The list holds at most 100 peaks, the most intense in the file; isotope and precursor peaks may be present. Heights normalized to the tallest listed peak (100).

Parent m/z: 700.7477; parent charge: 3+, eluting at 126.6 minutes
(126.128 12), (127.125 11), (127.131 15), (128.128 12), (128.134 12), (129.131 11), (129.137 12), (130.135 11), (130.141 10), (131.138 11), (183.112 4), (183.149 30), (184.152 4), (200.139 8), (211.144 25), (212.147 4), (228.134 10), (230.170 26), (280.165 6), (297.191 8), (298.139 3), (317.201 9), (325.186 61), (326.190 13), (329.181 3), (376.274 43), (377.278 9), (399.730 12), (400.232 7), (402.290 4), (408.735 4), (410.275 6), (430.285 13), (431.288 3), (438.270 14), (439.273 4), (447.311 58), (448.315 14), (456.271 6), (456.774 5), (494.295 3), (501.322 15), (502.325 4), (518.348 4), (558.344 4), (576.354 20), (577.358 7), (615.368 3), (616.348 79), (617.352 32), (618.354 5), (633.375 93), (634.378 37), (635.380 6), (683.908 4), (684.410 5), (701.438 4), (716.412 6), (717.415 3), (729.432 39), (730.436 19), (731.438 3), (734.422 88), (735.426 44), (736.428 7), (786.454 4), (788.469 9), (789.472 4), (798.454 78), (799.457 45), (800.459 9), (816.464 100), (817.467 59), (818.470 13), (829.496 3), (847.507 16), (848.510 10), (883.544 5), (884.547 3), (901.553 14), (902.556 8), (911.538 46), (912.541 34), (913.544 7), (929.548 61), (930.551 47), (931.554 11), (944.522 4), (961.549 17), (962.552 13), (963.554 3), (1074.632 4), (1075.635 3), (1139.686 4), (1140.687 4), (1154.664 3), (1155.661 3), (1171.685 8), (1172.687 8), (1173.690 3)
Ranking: {"[TMT6plex]-SIADLSLPLNLTGEAK[TMT6plex]": "very high"}
Modifications: a TMT 6/10/11-plex tag on the N-terminus and a TMT 6/10/11-plex tag on K16
Molecular formula: C88[13C]8H164N20[15N]2O29
Calculated monoisotopic mass: 2099.2244 Da
Precursor error: -1.5 ppm
Share of listed intensity explained: 95%
Bond coverage: 15 of 15
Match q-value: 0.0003
Source protein: Microtubule-associated protein futsch (futsch, Q9W596)
Neutral mass: 2099.221 Da
Marked peaks: reporter ion at 126.128 | reporter ion at 127.125 | reporter ion at 127.131 | reporter ion at 128.128 | reporter ion at 128.134 | reporter ion at 129.131 | reporter ion at 129.137 | reporter ion at 130.135 | reporter ion at 130.141 | reporter ion at 131.138 | LP-28 internal at 183.149 | LP-28 internal isotope at 184.152 | LN-28 internal at 200.139 | LP internal at 211.144 | LP internal isotope at 212.147 | LN internal at 228.134 | intact tag at 230.170 | y3-17^2 at 280.165 | b1 at 317.201 | PLN internal at 325.186 | PLN internal isotope at 326.190 | NLT internal at 329.181 | y1 at 376.274 | y1 isotope at 377.278 | a2 at 402.290 | b2 at 430.285 | b2 isotope at 431.288 | LPLN internal at 438.270 | LPLN internal isotope at 439.273 | y2 at 447.311 | y2 isotope at 448.315 | b3 at 501.322 | b3 isotope at 502.325 | y3-18 at 558.344 | y3 at 576.354 | y3 isotope at 577.358 | y4-18 at 615.368 | b4 at 616.348 | b4 isotope at 617.352 | b4 2nd isotope at 618.354 | y4 at 633.375 | y4 isotope at 634.378 | y4 2nd isotope at 635.380 | a5 at 701.438 | y5-18 at 716.412 | y5-18 isotope at 717.415 | b5 at 729.432 | b5 isotope at 730.436 | b5 2nd isotope at 731.438 | y5 at 734.422 | y5 isotope at 735.426 | y5 2nd isotope at 736.428 | a6 at 788.469 | a6 isotope at 789.472 | b6-18 at 798.454 | b6-18 isotope at 799.457 | b6-18 2nd isotope at 800.459 | b6 at 816.464 | b6 isotope at 817.467 | b6 2nd isotope at 818.470 | y6-18 at 829.496 | y6 at 847.507 | y6 isotope at 848.510 | a7 at 901.553 | a7 isotope at 902.556 | b7-18 at 911.538 | b7-18 isotope at 912.541 | b7-18 2nd isotope at 913.544 | b7 at 929.548 | b7 isotope at 930.551 | b7 2nd isotope at 931.554 | y7-17 at 944.522 | y7 at 961.549 | y7 isotope at 962.552 | y7 2nd isotope at 963.554 | y8 at 1074.632 | y8 isotope at 1075.635 | b9 at 1139.686 | b9 isotope at 1140.687 | y9-17 at 1154.664 | y9-17 isotope at 1155.661 | y9 at 1171.685 | y9 isotope at 1172.687 | y9 2nd isotope at 1173.690

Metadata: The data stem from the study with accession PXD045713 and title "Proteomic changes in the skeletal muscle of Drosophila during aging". The sample was prepared from Drosophila melanogaster. Sample details: run type: fraction series; strain: w1118; material: thorax (skeletal muscle), male; mixed conditions: age 1 week and 8 weeks; fraction: 4. Digestion protease: trypsin. Recorded with HCD fragmentation (instrument: Orbitrap Fusion).